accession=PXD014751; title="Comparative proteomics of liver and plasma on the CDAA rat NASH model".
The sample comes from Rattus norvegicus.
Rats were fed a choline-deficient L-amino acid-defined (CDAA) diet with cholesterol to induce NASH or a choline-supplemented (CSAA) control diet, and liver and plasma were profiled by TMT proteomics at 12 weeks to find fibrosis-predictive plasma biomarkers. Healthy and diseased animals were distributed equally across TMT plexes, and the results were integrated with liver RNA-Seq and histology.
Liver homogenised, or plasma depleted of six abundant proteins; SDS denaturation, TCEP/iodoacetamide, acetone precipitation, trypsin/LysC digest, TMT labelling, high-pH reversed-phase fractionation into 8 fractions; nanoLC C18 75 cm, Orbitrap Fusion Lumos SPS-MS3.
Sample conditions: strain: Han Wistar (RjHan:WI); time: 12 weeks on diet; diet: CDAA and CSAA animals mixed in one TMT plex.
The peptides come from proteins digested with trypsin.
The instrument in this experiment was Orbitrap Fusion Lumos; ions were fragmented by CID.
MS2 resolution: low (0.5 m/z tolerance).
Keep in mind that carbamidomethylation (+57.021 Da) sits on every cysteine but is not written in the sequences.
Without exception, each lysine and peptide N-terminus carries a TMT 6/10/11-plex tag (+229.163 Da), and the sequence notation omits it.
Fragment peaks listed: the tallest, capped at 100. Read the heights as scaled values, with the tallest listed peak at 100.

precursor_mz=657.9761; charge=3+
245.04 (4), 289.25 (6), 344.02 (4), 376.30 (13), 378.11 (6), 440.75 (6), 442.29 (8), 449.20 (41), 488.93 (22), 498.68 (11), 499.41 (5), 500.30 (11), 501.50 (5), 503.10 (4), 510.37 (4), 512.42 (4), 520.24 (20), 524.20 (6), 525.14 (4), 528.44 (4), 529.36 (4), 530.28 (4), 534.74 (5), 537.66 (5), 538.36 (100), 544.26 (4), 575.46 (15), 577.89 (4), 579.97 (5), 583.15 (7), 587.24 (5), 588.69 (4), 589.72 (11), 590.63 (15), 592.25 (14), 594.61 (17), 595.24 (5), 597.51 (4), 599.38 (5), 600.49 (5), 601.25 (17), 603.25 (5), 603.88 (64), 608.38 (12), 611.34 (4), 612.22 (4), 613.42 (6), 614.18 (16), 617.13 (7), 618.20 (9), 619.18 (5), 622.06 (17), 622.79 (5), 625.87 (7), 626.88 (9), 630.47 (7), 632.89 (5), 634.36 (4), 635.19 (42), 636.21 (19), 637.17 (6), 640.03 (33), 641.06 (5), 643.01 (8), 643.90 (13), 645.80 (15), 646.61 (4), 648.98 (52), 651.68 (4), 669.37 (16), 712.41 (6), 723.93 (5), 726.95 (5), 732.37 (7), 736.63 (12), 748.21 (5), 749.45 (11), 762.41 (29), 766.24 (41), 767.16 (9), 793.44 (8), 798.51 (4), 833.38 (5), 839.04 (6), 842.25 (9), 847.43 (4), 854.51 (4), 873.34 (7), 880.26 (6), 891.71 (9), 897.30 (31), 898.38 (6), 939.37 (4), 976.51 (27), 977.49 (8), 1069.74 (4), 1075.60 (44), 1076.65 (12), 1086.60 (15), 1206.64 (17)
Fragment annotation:
y2+	289.25
y3+	449.20
y4+	520.24
y5+	635.19
y6+	766.24
y7+	897.30
y8++	498.68
b4+	732.37
b5+	847.43
b6+	976.51
b6++	488.93
b7+	1075.60
b7++	538.36
b8+	1206.64
b8++	603.88
b9++	669.37
b11++	762.41
b12++	842.25
y5-NH3+	618.20
b3-H2O+	601.25
y5-NH3+ M+1	619.18
y5+ M+1	636.21
y6+ M+1	767.16
y7+ M+1	898.38
b6+ M+1	977.49
b7+ M+1	1076.65
Top candidate: IEFLDEVMMDACNR (prob. 0.99)
PTMs: only the fixed ones
Molecular formula: C80[13C]4H135N20[15N]O27S3
Mass error: -1.9 ppm
Intensity explained: 51%
Bond coverage: 9 of 13
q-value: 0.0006
Species: Rattus norvegicus
Measured neutral mass: 1970.906 Da
Stretches of unproven order: I1-L4, N13-R14